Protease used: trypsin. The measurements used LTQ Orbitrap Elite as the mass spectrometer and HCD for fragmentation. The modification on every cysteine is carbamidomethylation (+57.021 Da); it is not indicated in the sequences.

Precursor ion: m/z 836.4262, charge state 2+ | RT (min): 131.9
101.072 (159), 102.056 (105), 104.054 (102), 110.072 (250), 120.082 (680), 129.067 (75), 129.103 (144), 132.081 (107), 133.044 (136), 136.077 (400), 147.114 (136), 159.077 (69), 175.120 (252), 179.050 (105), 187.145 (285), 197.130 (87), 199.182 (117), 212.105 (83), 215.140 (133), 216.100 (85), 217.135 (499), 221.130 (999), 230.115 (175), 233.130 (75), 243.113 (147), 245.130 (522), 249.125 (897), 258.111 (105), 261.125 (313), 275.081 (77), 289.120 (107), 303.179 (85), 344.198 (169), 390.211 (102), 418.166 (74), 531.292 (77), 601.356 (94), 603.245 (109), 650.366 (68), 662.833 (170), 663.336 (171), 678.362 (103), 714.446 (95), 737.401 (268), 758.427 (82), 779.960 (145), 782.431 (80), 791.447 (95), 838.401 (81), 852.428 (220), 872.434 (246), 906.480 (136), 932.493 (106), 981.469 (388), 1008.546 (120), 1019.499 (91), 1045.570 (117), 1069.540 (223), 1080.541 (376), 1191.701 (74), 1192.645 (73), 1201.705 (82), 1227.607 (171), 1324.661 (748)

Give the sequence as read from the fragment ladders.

Precursor m/z 836.4262, charge 2+, neutral mass 1670.838 Da.

y fragments, read from the C-terminus, starting with one water and one proton (19.018):
y1 175.120: +156.102 = R
y2 303.179: +128.059 = Q
y3 390.211: +87.032 = S
y5 650.366: +260.155 = a mass that would fit F + L/I
y6 737.401: +87.035 = S
y7 852.428: +115.027 = D
y8 981.469: +129.041 = E
y9 1080.541: +99.072 = V
y10 1227.607: +147.066 = F
y11 1324.661: +97.054 = P
Delta (MH+ - last y): 347.18 = a gap, left open

From these steps alone: [gap 347.18]PFVEDS[gap 260.155]SQR.

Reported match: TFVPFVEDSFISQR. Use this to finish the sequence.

TFV accounts for the 347.18 gap (calc. 347.185).
FI accounts for the 260.155 gap (calc. 260.152).
Its calculated mass is 1670.830 Da, and the precursor gives 1670.838.

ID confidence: firm
Assignments: Imm-Q (101.072), Imm-E (102.056), Imm-F (120.082), y1 (175.120), VP internal (197.130), SQ internal (216.100), PF-CO internal (217.135), a2 (221.130), PF internal (245.130), b2 (249.125), y2 (303.179), FVP internal (344.198), y3 (390.211), y5 (650.366), y11++ (662.833), y11++ iso1 (663.336), y6 (737.401), y7 (852.428), y8 (981.469), y9 (1080.541), y10 (1227.607), y11 (1324.661)